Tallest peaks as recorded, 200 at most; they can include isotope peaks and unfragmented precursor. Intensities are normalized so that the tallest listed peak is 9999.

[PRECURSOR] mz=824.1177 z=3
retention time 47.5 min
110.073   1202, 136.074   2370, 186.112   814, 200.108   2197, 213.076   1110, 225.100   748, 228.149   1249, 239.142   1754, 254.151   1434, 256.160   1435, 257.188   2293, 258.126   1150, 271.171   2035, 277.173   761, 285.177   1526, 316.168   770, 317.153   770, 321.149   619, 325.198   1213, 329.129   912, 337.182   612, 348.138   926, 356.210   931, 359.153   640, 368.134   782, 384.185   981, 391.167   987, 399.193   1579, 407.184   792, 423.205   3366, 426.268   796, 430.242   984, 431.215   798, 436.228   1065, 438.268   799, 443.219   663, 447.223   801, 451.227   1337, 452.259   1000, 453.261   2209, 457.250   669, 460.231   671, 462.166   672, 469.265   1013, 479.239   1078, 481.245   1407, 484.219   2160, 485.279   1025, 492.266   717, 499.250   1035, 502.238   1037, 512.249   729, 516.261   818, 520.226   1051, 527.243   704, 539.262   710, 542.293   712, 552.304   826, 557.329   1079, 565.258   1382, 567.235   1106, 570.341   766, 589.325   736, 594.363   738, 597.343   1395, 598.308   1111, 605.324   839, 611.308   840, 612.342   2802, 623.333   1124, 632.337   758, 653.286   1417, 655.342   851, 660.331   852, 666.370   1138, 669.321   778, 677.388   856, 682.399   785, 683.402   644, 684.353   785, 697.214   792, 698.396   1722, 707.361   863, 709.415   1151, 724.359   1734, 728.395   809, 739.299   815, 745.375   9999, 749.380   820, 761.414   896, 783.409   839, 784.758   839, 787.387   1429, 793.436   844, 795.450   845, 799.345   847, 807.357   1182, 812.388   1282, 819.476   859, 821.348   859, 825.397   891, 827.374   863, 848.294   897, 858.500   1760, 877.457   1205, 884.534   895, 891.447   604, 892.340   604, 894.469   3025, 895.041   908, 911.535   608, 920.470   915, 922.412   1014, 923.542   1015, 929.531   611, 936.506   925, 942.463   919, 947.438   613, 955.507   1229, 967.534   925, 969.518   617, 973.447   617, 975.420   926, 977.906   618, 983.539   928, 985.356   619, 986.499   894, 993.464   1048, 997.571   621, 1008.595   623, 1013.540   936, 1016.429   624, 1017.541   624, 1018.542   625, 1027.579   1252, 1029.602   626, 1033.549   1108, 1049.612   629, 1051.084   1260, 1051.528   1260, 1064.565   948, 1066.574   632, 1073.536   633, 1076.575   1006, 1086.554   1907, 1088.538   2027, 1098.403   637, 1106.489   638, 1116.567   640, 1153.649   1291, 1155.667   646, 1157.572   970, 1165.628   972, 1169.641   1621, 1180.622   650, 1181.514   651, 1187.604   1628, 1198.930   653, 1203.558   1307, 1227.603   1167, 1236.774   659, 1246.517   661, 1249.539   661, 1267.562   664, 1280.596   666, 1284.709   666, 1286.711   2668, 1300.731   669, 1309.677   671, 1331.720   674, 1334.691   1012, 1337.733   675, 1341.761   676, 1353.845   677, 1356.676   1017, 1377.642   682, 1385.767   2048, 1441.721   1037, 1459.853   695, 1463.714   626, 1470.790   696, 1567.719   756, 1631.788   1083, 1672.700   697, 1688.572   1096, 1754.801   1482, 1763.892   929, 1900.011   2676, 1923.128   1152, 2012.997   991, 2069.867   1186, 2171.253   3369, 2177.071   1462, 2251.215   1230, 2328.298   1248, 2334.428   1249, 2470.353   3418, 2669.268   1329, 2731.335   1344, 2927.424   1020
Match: AAGVASLLTTAEVVVTEIPKEEKD
Probability: 99%
Mods: none | Calculated monoisotopic mass: 2469.3214 Da | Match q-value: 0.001 | From protein: 60 kDa heat shock protein, mitochondrial (HSPD1, P10809) | Organism: Homo sapiens | Precursor neutral mass: 2469.331 Da | Order not fixed by the main ion series: A11-E12, T16-I18, P19-K20, E22-D24
Explained peaks: 745.375: y6+, 2470.353: prec+, 894.469: y16++, 612.342: int. PKEEK, 1286.711: y11+, 200.108: b3+, 1385.767: y12+, 1088.538: y9+, 1086.554: y20++, 1187.604: y10+, 1169.641: y10-H2O+, 1051.084: y19++, 2328.298: y22+, 520.226: y4+, 391.167: y3+, 967.534: b20-NH3++, 942.463: y17-NH3++, 793.436: y14++, 552.304: b7-H2O+, 749.380: y13-NH3++, 684.353: y12-H2O++, 570.341: b7+, 457.250: b6+, 1155.667: y22-H2O++, 969.518: y8-H2O+

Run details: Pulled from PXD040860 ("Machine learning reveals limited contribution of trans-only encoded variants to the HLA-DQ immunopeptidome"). Material from Homo sapiens was analysed. The analysis was done without digesting the sample with a protease. The mass spectrometer used for acquisition was TripleTOF 5600.